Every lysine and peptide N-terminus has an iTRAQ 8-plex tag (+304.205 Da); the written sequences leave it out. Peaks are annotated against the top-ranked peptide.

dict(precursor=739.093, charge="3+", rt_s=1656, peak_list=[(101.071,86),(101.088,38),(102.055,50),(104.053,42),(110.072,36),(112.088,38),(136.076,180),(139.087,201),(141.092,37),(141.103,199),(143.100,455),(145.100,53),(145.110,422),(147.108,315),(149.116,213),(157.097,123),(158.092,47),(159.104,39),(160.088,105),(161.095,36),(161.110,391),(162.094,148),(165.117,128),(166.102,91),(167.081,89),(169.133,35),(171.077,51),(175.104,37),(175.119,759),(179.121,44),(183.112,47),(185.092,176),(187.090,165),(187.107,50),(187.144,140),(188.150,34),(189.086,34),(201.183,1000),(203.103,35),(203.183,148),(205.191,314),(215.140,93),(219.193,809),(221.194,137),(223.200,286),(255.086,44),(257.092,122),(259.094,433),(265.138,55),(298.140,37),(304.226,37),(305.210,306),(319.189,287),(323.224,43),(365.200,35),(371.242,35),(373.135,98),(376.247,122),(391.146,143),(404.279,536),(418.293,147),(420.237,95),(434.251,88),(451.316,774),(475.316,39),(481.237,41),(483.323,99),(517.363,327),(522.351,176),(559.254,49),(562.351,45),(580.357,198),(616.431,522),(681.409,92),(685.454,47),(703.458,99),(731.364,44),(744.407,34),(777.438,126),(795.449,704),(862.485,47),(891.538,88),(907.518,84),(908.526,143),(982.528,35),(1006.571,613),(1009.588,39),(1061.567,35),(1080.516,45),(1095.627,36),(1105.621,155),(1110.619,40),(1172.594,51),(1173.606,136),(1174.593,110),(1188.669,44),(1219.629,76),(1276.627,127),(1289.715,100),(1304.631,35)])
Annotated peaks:
451.316  y1 +K
580.357  y2 +E
681.409  y3 +T
795.449  y5 +GG
908.526  y6 +L
1009.588  y7 +T
1110.619  y8 +T
404.279  b1 +V
517.363  b2 +L
616.431  b3 +V
703.458  b4 +S
891.538  b6 +TS
1006.571  b7 +D
1105.621  b8 +V
562.351  y2-H2O
777.438  y5-H2O
685.454  b4-H2O
1188.669  b9-H2O
1289.715  b10-H2O
391.146  internal-STSD
102.055  imm. E
305.210  cleaved tag
Best match: VLVSTSDVTTLGGTEK
Est. probability: 0.99
Monoisotopic mass: 2214.2569 Da | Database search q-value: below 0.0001 | Taxon: Acanthochromis polyacanthus | Precursor neutral mass: 2214.257 Da | Order not fixed by the main ion series: T5-S6

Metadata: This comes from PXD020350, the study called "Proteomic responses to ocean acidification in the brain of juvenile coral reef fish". The sample analysed here came from Acanthochromis polyacanthus. The sample: material: whole brain; time: juvenile, 5 weeks old; extract: protein, tryptic peptides, SCX fractionated; mixed channels: control and elevated CO2 (short-term, long-term, inter-generational) for sensitive and tolerant parental phenotypes. The peptides come from proteins digested with trypsin. The instrument was Q Exactive HF.